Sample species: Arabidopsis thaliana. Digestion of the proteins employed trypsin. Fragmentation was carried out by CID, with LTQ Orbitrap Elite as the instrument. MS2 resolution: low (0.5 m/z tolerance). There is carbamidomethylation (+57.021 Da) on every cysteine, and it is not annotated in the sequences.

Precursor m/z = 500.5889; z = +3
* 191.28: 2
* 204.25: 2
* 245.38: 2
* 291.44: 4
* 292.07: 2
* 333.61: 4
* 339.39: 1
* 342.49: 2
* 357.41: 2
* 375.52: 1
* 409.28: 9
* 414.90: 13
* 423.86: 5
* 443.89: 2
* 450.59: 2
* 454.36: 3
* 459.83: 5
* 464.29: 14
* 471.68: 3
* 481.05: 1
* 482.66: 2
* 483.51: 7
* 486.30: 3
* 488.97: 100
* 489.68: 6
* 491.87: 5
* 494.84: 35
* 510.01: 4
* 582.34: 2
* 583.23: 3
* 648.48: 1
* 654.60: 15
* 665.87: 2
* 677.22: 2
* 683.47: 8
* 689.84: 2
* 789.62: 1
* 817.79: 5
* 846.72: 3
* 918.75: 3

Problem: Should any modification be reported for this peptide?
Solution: Yes. Present: oxidation to kynurenine on W8.

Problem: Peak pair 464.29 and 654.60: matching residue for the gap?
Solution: The gap is 190.31, which matches tryptophan (W) with oxidation to kynurenine, residue mass 190.07.

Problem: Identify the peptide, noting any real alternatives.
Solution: KDLPQTYW[Trp->Kynurenin]PYGK
Certainty: fairly high
Also possible: -

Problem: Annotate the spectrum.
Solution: {"464.29": "y4", "654.60": "y5", "409.28": "y6^2", "918.75": "y7", "459.83": "y7^2", "454.36": "b4", "582.34": "b5", "683.47": "b6", "342.49": "b6^2", "846.72": "b7", "423.86": "b7^2", "414.90": "b7-18^2", "510.01": "b8-18^2", "494.84": "parent-18^3"}

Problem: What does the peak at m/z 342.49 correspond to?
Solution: The ion observed at m/z 342.49 is b6^2. It represents the first 6 residues (KDLPQT), charge 2+.

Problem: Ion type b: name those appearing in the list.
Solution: b4, b5, b6 and b7.

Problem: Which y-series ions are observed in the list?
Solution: y4, y5, y6 and y7.